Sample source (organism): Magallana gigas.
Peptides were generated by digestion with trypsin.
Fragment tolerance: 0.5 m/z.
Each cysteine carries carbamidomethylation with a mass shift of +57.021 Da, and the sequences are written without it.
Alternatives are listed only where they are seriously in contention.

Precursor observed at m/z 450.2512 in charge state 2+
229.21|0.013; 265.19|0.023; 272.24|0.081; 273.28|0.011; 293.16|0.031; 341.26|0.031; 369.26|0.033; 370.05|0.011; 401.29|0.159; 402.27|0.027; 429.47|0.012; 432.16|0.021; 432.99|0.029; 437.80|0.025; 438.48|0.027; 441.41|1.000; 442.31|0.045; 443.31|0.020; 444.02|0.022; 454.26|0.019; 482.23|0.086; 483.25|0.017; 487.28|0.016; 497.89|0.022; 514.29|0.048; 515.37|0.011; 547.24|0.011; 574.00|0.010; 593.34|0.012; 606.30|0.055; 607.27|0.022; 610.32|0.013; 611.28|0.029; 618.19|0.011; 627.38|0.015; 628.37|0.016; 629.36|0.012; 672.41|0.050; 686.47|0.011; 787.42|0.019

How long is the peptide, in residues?
8 amino acid residues.

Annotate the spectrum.
y2 272.24
y3 401.29
y4 514.29
b4-NH3 369.26
b5-NH3 482.23
b6-NH3 611.28
precursor-H2O^2 441.41
y3 M+1 402.27
b5-NH3 M+1 483.25
y4 M+1 515.37

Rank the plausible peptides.
QGSLIEPR (prob. 0.99)

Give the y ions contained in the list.
y2, y3 and y4.

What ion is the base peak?
At m/z 441.41: precursor-H2O^2, corresponding to the whole peptide after loss of water.

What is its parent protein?
Delta-1-pyrroline-5-carboxylate synthase (A0A8W8IKS0), residues 160 to 167; it is shared, with other genes numbering 1.

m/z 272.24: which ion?
Peak m/z 272.24 -> y2: the last 2 residues (PR), charge 1+.